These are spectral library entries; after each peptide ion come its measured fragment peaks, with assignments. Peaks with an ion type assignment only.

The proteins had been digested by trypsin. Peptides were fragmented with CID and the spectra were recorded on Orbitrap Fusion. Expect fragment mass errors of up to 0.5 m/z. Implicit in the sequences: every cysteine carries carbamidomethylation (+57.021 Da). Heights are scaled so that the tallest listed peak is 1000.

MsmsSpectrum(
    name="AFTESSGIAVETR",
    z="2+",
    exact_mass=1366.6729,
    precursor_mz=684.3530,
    ms2={
    675.41: (1000, "parent-H2O(2+)"),
    575.28: (666, "y5"),
    405.27: (344, "y3"),
    504.24: (312, "y4"),
    745.43: (306, "y7"),
    793.53: (203, "b8"),
    919.64: (198, "y9"),
    963.48: (157, "b10"),
    864.45: (155, "b9"),
    832.52: (150, "y8"),
    670.44: (137, "y6-H2O"),
    576.19: (121, "y5 iso1"),
    775.43: (109, "b8-H2O"),
    920.67: (99, "y9 iso1"),
    1149.54: (92, "y11"),
    276.16: (90, "y2"),
    846.52: (90, "b9-H2O"),
    1048.47: (89, "y10"),
    945.56: (73, "b10-H2O"),
    406.16: (62, "y3 iso1"),
    536.23: (62, "b5"),
    1150.61: (56, "y11 iso1"),
    964.61: (55, "b10 iso1")
}
)
Certainty: 99%